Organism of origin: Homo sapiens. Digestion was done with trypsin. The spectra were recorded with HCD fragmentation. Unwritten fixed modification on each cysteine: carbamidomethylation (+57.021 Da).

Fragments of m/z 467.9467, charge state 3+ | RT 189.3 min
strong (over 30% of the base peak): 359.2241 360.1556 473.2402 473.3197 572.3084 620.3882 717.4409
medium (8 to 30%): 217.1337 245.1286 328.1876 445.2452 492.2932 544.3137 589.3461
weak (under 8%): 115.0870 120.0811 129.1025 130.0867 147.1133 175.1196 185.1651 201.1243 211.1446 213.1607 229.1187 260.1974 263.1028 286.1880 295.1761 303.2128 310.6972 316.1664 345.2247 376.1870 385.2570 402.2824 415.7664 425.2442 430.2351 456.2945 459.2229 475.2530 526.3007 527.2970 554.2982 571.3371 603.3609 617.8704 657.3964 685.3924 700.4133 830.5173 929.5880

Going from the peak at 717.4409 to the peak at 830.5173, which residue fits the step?
Here the gap is 113.0764, a match for leucine or isoleucine (L/I) with its residue mass of 113.0841.

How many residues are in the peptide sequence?
Peptide length = 12 residues.

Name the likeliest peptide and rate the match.
1. PFDLVIPFAVRK (99%)

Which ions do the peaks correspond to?
717.4409: y6
360.1556: b3
473.2402: b4
359.2241: y6^2
572.3084: b5
620.3882: y5
473.3197: y4
217.1337: a2
445.2452: a4
544.3137: a5
245.1286: b2
328.1876: DLV internal
685.3924: b6
120.0811: immonium F
229.1187: DL internal
402.2824: y3
830.5173: y7
700.4133: y6-NH3
376.1870: FDL internal
475.2530: FDLV internal
554.2982: b5-H2O
571.3371: PFAVR internal
316.1664: PFA internal
129.1025: y1-H2O
201.1243: DL-CO internal
603.3609: y5-NH3
147.1133: y1
657.3964: a6
185.1651: LV-CO internal
415.7664: y7^2
213.1607: LV internal
310.6972: y5^2
456.2945: y4-NH3
263.1028: FD internal
286.1880: y2-NH3
130.0867: y1-NH3
211.1446: IP internal
929.5880: y8
303.2128: y2
385.2570: y3-NH3

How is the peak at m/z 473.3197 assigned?
m/z 473.3197: y4, the last 4 residues (AVRK), charge 1+.